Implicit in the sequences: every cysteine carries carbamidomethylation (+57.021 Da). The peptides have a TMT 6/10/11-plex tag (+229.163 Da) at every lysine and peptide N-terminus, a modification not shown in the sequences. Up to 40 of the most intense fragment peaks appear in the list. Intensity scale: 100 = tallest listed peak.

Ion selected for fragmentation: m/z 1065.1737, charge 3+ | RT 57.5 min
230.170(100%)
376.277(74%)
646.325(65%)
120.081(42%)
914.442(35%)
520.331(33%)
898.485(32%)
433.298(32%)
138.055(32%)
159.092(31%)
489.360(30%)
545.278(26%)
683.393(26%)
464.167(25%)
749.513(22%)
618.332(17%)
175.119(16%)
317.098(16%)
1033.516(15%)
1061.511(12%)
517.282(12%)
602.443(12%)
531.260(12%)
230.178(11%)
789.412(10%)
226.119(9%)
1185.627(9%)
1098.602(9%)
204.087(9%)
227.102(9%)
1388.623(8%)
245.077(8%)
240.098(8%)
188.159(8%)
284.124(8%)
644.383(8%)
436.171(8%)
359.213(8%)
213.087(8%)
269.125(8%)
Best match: EGETPGNFM[Oxidation]EDEQWLSSISQYSGK (99%)
Modifications: oxidation on M9
Elemental formula: C133[13C]8H211N31[15N]2O49S
Precursor error: +0.9 ppm
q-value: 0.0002
Annotation: 120.081 (Imm-F) | 159.092 (Imm-W) | 230.170 (cleaved tag) | 245.077 (internal-ED) | 269.125 (internal-PGN) | 359.213 (b1) | 376.277 (y1) | 433.298 (y2) | 517.282 (a3) | 520.331 (y3) | 545.278 (b3) | 618.332 (a4) | 646.325 (b4) | 683.393 (y4) | 898.485 (y6) | 914.442 (b7) | 1033.516 (a8) | 1061.511 (b8) | 1098.602 (y8) | 1185.627 (y9) | 1388.623 (b11-CH4SO)

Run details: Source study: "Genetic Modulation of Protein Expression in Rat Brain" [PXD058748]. The sample is from Rattus norvegicus. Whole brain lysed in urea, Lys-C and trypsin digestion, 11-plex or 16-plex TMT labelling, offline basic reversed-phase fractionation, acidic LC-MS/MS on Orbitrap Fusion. The protease here was trypsin. The instrument in this experiment was Orbitrap Fusion; ions were fragmented by HCD.